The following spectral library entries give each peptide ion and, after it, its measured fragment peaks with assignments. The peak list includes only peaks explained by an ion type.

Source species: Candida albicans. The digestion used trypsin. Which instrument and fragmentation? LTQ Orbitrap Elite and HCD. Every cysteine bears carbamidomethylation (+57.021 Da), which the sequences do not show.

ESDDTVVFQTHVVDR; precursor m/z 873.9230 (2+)
[
101.072   12 [Q immonium];
102.056   7 [a1];
110.072   18 [H immonium];
120.082   14 [F immonium];
173.129   12 [int(TV-CO)];
175.120   63 [y1];
189.088   8 [a2];
199.073   9 [b2-H2O];
201.124   16 [int(TV)];
217.084   14 [b2];
290.147   15 [y2];
314.100   22 [b3-H2O];
318.095   7 [int(SDD)];
332.111   13 [b3];
389.216   22 [y3];
419.143   7 [a4];
429.128   14 [b4-H2O];
447.137   11 [b4];
488.287   14 [y4];
530.177   45 [b5-H2O];
548.187   17 [b5];
550.801   9 [y9++];
625.346   24 [y5];
629.243   22 [b6-H2O];
647.255   13 [b6];
726.392   37 [y6];
837.430   7 [y7-NH3];
854.454   41 [y7];
865.414   8 [prec-NH3++];
1001.522   100 [y8];
1100.593   93 [y9];
1199.662   25 [y10];
1300.708   9 [y11]
]
Reliability: confident

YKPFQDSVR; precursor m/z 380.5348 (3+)
[
101.072   9 [Q immonium];
120.082   90 [F immonium];
136.077   100 [Y immonium];
158.093   9 [y1-NH3];
175.120   52 [y1];
257.162   23 [y2-NH3];
274.188   10 [y2];
361.221   32 [y3];
416.207   6 [y7-NH3++];
476.247   30 [y4];
587.282   18 [y5-NH3];
604.307   9 [y5];
751.377   9 [y6];
848.428   8 [y7]
]
Reliability: confident